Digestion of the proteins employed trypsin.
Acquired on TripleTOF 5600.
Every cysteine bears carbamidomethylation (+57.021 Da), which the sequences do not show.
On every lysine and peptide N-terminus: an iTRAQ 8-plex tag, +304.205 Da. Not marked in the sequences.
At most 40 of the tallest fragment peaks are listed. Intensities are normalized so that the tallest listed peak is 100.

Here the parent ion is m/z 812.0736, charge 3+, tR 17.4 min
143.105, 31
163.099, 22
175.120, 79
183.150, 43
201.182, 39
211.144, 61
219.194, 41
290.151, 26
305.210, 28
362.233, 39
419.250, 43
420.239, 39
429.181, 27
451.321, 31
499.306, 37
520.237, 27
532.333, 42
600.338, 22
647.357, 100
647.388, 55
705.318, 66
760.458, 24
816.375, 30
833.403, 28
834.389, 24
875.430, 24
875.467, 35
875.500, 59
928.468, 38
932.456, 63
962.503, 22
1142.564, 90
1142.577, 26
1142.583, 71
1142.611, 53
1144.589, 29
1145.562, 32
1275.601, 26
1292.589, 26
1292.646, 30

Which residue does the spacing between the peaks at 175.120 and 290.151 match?
Subtraction gives 115.031, which matches the residue mass of aspartate (D) (115.027).

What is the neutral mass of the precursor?
2433.199 Da = 3 × (m/z − 1.00728).

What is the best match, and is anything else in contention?
GGLDIDSNSEPIVQGQTEDR, very strong, 99%

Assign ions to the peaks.
175.120 (y1); 290.151 (y2); 520.237 (y4); 705.318 (y6); 932.456 (y8); 1142.583 (y10); 362.233 (b1); 419.250 (b2); 532.333 (b3); 647.357 (b4); 760.458 (b5); 875.467 (b6); 962.503 (b7); 1292.646 (b10); 1145.562 (b9-H2O); 1275.601 (b10-NH3); 183.150 (internal PI-CO); 211.144 (internal PI)

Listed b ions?
b1, b2, b3, b4, b5, b6, b7 and b10.

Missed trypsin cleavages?
Missed sites: 0.

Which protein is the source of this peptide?
BAT2 N-terminal domain-containing protein (Ahy_A01g002109, A0A445EQD9), residues 1242 to 1261.

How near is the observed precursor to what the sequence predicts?
Against the calculated m/z of 812.0715, the error is +2.6 ppm.